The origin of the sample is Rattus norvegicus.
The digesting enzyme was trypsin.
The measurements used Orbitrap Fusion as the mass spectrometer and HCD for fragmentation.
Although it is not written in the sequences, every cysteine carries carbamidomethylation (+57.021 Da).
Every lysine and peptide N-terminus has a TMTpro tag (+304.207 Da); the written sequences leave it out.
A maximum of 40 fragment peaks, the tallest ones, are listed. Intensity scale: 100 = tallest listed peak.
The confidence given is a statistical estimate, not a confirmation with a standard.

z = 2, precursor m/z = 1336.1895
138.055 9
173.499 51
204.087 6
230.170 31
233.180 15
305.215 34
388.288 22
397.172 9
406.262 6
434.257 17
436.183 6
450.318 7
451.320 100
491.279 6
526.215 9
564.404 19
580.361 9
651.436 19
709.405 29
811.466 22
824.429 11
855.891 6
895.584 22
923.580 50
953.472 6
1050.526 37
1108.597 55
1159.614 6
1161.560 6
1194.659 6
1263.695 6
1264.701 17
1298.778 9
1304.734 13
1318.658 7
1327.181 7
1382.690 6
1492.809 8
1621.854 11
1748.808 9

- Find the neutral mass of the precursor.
  2670.364 Da, obtained as 2 × (m/z − 1.00728).

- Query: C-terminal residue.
  Lysine [K].

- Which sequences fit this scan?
  EGKPEDEVEPEDEEK, 99%

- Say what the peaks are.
  y1 451.320, b3 923.580, y6 1050.526, whole tag 305.215, y3 709.405, a3 895.584, b1 434.257, b6 1264.701, b9 1621.854, y4 824.429, y2 580.361, y12 1748.808, b8 1492.809, precursor-H2O++ 1327.181, b2 491.279, y7-H2O 1161.560, y5 953.472, a1 406.262

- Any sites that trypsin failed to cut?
  Zero missed sites.

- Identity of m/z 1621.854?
  m/z 1621.854 is assigned as b9, that is, the first 9 residues (EGKPEDEVE), charge 1+.

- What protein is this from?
  Transcription elongation factor A like 3 (Tceal6, M0RBL8), residues 15 to 29 (not unique: other genes encoding it, 1).

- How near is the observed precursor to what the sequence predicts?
  Expected m/z 1336.1920; deviation -1.8 ppm.